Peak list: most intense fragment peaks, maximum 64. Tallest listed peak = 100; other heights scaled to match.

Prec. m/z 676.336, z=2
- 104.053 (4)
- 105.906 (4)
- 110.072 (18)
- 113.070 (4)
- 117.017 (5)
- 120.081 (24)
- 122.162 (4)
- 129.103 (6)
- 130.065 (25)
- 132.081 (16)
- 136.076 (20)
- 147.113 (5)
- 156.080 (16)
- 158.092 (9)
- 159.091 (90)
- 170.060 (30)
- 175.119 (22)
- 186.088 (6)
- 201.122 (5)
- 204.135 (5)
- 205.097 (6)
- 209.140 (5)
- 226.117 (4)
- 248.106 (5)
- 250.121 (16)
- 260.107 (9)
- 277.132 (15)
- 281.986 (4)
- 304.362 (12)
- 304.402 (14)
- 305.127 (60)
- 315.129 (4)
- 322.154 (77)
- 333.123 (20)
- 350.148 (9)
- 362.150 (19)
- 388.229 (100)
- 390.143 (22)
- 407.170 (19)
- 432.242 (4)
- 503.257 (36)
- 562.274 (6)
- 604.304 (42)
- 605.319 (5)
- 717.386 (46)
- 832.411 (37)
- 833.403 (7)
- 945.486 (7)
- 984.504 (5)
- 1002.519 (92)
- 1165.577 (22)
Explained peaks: 175.119 -> y1+, 388.229 -> y4+, 503.257 -> y5+, 604.304 -> y6+, 717.386 -> y7+, 832.411 -> y8+, 945.486 -> y9+, 1002.519 -> y10+, 1165.577 -> y11+, 350.148 -> b2+, 407.170 -> b3+, 158.092 -> y1-NH3+, 984.504 -> y10-H2O+, 322.154 -> a2+, 136.076 -> immonium Y, 159.091 -> immonium W
ID: WYGLDLTN[Deamidated]GGVR, confident, 99%
Modifications: deamidation on N8
Theoretical neutral mass: 1350.6568 Da
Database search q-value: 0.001
Observed mass: 1350.657 Da

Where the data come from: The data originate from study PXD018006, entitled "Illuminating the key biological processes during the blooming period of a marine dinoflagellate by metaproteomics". Material from Prorocentrum donghaiense was analysed. The enzyme used for digestion was trypsin. MS instrument: Q Exactive HF | fragmentation: HCD.